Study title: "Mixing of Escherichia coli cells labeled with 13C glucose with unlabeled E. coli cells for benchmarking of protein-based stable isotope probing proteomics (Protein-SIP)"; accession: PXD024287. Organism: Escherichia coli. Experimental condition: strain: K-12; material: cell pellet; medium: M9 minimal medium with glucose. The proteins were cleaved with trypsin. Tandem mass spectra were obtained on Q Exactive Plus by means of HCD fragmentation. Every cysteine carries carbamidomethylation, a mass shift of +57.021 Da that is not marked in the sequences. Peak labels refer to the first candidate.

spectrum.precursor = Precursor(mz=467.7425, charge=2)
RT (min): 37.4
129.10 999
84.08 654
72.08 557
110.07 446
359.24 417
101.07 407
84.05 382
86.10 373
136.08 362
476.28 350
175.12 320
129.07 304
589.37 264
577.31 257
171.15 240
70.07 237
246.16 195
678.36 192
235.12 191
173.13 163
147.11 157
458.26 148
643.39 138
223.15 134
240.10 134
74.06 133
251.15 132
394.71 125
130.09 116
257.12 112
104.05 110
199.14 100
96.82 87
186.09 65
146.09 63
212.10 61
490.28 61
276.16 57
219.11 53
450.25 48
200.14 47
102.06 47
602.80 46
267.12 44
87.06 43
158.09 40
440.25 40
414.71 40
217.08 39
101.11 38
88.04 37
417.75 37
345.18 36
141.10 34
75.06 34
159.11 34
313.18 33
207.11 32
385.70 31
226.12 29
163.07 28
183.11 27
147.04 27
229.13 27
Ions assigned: 74.06 = immonium T | 84.05 = immonium Q-NH3 | 86.10 = immonium L/I | 101.07 = a2 | 104.05 = immonium M | 129.07 = b2 | 158.09 = y1-NH3 | 175.12 = y1 | 229.13 = a3 | 240.10 = b3-NH3 | 246.16 = y2 | 257.12 = b3 | 359.24 = y3 | 394.71 = y7-H2O++ | 490.28 = y4 | 577.31 = y5 | 678.36 = y6
Candidates: {"AGQTSMIAR": "confident"}
Mods: none; Theoretical neutral mass: 933.4702 Da; Error: +0.3 ppm; Backbone bonds with an ion: 7 of 8; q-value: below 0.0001; Protein: Fructose-bisphosphate aldolase class 2 (fbaA, P0AB72); Position in protein: 337-345; Organism: Escherichia coli; Residues whose order the peaks leave open: A1-G2